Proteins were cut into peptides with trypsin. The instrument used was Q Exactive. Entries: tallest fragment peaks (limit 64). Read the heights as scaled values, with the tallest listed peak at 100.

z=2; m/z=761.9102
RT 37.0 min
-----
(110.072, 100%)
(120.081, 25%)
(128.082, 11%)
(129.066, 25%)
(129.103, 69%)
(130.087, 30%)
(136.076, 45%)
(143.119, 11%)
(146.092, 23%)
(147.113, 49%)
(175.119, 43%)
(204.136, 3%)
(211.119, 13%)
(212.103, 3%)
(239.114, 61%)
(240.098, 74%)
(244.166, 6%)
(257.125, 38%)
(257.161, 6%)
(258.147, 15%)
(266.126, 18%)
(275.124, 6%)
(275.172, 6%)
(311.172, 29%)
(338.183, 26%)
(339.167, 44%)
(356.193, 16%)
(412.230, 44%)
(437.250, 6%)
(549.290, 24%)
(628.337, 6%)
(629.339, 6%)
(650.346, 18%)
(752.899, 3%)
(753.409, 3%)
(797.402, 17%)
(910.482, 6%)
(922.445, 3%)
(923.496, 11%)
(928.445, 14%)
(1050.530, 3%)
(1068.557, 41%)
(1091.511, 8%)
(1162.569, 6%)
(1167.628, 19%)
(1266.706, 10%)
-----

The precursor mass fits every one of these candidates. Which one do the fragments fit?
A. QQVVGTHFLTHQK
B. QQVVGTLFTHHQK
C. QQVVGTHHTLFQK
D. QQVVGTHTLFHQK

Selected: B, QQVVGTLFTHHQK. Ion types: b and y; matched: 9 for A, 11 for B, 8 for C and 9 for D.

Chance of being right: 99%
Peak assignments: imm H = 110.072, b2-NH3 = 240.098, y1-H2O = 129.103, b2-H2O = 239.114, y1 = 147.113, b3-NH3 = 339.167, y3 = 412.230, y9 = 1068.557, b2 = 257.125, y1-NH3 = 130.087, b3-H2O = 338.183, imm F = 120.081, y4 = 549.290, y10 = 1167.628, internal-HQ = 266.126, y6 = 797.402, b3 = 356.193, y2-NH3 = 258.147, y11 = 1266.706, y2 = 275.172, b4-H2O = 437.250, y2-H2O = 257.161, y7 = 910.482, internal-HH = 275.124, p-H2O++ = 752.899